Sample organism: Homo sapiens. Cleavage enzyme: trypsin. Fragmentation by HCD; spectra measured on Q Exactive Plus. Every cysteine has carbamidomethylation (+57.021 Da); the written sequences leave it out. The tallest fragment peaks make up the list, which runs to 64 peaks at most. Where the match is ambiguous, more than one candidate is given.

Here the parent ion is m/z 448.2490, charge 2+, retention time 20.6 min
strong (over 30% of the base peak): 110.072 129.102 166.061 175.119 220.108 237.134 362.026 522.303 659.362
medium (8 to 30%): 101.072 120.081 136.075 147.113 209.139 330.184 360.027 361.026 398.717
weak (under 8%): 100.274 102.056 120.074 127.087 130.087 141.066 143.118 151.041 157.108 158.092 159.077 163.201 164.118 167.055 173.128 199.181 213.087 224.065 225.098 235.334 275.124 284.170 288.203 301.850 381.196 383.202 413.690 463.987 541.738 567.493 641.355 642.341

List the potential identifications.
VHHSFLR, 98%

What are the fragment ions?
imm. H (110.072) | imm. F (120.081) | y1-H2O (157.108) | y1-NH3 (158.092) | y1 (175.119) | a2 (209.139) | int. HS (225.098) | b2 (237.134) | int. HH (275.124) | y2 (288.203) | y5++ (330.184) | y6++ (398.717) | y4 (522.303) | y5-H2O (641.355) | y5-NH3 (642.341) | y5 (659.362)

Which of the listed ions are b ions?
b2.

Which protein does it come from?
Guanine nucleotide exchange factor VAV2 (VAV2, P52735), residues 250 to 256.